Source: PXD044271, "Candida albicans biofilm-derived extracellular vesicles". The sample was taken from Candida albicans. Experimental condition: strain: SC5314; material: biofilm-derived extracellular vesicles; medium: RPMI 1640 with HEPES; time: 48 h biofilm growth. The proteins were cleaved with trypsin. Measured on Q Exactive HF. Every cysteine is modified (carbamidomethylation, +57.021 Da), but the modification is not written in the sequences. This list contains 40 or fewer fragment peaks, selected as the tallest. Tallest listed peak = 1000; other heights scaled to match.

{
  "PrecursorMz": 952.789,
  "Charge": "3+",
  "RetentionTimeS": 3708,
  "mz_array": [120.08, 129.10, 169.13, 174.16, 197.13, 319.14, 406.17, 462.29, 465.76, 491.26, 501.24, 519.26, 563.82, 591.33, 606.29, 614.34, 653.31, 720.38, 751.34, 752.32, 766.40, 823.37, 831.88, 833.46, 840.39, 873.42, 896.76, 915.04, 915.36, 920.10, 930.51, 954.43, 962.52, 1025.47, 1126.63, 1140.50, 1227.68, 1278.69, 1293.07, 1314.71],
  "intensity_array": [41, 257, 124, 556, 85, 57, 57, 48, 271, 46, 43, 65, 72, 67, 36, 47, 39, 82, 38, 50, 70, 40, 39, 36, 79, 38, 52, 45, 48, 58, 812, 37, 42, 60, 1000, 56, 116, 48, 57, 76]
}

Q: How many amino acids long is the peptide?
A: Residue count: 28.

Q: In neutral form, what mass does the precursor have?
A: 2855.345 Da, from (m/z − 1.00728) × 3.

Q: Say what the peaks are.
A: 462.29 y4; 591.33 y5; 720.38 y6; 833.46 y7; 930.51 y8; 465.76 y8++; 1126.63 y10; 563.82 y10++; 1227.68 y11; 614.34 y11++; 1314.71 y12; 319.14 b3; 406.17 b4; 519.26 b5; 606.29 b6; 840.39 b8; 954.43 b9; 1025.47 b10; 1140.50 b11; 129.10 y1-H2O; 501.24 b5-H2O; 751.34 b7-H2O; 752.32 b7-NH3; 491.26 a5; 169.13 int(PV-CO); 197.13 int(PV); 120.08 immonium F

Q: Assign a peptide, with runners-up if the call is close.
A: FGNSLSYANADNSGGSSTPVPLEETTIK, probability 0.99

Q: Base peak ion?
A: Assignment for m/z 1126.63: y10, i.e. the last 10 residues (PVPLEETTIK), charge 1+.

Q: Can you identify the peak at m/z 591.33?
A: At m/z 591.33 the ion is y5, which denotes the last 5 residues (ETTIK), charge 1+.